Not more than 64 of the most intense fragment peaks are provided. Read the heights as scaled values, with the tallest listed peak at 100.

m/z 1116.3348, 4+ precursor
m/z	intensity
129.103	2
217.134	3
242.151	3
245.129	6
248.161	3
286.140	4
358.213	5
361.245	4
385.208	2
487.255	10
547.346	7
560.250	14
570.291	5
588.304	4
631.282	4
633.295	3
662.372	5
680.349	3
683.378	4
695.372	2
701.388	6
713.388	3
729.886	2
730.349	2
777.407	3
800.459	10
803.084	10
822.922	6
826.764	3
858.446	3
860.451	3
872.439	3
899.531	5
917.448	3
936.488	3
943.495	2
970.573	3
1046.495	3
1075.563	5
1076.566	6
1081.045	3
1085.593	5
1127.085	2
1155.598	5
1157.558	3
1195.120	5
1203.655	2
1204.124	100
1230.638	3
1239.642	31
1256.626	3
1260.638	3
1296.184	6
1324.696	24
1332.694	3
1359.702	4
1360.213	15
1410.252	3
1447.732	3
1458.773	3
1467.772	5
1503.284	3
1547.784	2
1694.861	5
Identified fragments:
mz,ion
248.161,y2 +TK
361.245,y3 +I
547.346,y5 +SV
662.372,y6 +D
777.407,y7 +D
1075.563,y11
1203.655,y12 +K
1332.694,y13 +E
1547.784,y15 +TN
1694.861,y16 +F
1076.566,y21^2+
1127.085,y22^2+ +T
1155.598,y23^2+ +G
1204.124,y24^2+ +P
803.084,y24^3+
1239.642,y25^2+ +A
826.764,y25^3+
1296.184,y26^2+ +L
1324.696,y27^2+ +G
1360.213,y28^2+ +A
560.250,b5
917.448,b8 +PFL
1046.495,b9 +E
1260.638,b11 +TL
1359.702,b12 +V
680.349,b12^2+
1458.773,b13 +V
729.886,b13^2+
822.922,b15^2+ +AD
936.488,b18^2+ +VAG
129.103,y1-H2O
1195.120,y24-H2O^2+
1230.638,y25-H2O^2+
217.134,internal PF-CO
242.151,internal AGL
245.129,internal PF
286.140,internal VAD
358.213,internal PFL
385.208,internal VVAD
487.255,internal PFLE
588.304,internal PFLET
701.388,internal PFLETL
Best hit: GKDC(cam)VPFLETLVVADVAGLAPGTGSLTVFTNEKGGAIDDSVITK
Confidence: confident
Other contenders: none
Calculated monoisotopic mass: 4461.2989 Da
Share of listed intensity explained: 81%
Protein match: Aminomethyltransferase, mitochondrial (GDCST, O65396)
Protein positions: 94-137
Stretches of unproven order: G1-V5, P6-L8, T10-L11, A14-D15, G24-V28, T30-N31, G34-I37, S40-V41, T43-K44

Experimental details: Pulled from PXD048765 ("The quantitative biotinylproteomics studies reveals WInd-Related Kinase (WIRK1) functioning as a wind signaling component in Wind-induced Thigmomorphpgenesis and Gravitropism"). Species sampled: Arabidopsis thaliana. Conditions of this sample: material: aerial parts; treatment: wind 4 m/s for 5 min; genotype: MKK1-TurboID transgenic. Measurements were performed with Orbitrap Fusion Lumos as the instrument.